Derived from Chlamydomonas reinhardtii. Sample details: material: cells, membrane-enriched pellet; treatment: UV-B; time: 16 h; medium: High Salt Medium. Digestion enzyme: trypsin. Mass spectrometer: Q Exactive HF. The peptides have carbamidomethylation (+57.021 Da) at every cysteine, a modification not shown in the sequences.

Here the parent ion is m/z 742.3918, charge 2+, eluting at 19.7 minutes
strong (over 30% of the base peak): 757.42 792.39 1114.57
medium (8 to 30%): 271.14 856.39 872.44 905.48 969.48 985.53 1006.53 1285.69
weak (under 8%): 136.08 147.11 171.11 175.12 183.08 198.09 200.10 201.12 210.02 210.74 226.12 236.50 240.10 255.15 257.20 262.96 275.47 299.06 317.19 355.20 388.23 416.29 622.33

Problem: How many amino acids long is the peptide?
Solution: Residues: 13.

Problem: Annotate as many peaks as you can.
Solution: 175.12 y1 +R, 416.29 y3 +KL, 757.42 y6 +PED, 872.44 y7 +D, 985.53 y8 +L, 1114.57 y9 +E, 200.10 b2 +AQ, 271.14 b3 +A, 183.08 b2-NH3, 171.11 int AV

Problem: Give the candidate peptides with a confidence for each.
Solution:
#1 AQAVELDPEDKLR - high

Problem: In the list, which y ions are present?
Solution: y1, y3, y6, y7, y8 and y9.

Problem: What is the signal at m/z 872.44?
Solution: That's y7 at m/z 872.44, in other words the last 7 residues (DPEDKLR), charge 1+.

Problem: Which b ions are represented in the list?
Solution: b2 and b3.

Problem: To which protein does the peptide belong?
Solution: Photosystem-II repair protein (REP27, A1YSB4), residues 318 to 330.